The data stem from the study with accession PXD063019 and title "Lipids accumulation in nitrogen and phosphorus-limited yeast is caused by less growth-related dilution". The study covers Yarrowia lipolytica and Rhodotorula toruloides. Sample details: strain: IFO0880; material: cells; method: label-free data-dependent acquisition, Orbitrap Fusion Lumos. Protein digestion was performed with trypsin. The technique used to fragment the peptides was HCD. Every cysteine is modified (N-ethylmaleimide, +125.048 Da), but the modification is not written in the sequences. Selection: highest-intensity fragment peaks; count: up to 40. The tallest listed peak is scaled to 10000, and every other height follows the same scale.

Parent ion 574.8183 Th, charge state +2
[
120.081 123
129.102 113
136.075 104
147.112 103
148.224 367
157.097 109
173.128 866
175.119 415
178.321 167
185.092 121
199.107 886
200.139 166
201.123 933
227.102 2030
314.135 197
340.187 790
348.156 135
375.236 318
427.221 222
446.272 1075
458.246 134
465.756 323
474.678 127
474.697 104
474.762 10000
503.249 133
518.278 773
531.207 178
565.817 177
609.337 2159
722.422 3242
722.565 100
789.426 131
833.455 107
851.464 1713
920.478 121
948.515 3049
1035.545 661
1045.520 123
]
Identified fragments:
- y8^2+, 474.762
- y6, 722.422
- y8, 948.515
- y5, 609.337
- int PE, 227.102
- y7, 851.464
- y4, 446.272
- b2, 201.123
- int PE-CO, 199.107
- a2, 173.128
- int PEL, 340.187
- y9^2+, 518.278
- y9, 1035.545
- y1, 175.119
- y8-H2O^2+, 465.756
- y3, 375.236
- b4, 427.221
- int SPE, 314.135
- parent-H2O^2+, 565.817
- int PELY, 503.249
- int SP, 185.092
- int SP-CO, 157.097
- y7-H2O, 833.455
- Imm-Y, 136.075
Candidates:
1) ISPELYATVR (confidence 0.99)
Molecular formula: C52H85N13O16; Calculated monoisotopic mass: 1147.6237 Da; Precursor error: -1.5 ppm; Explained intensity: 93%; Bonds covered: 8 of 9; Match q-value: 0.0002; Observed mass: 1147.622 Da; Stretches of unproven order: T8-V9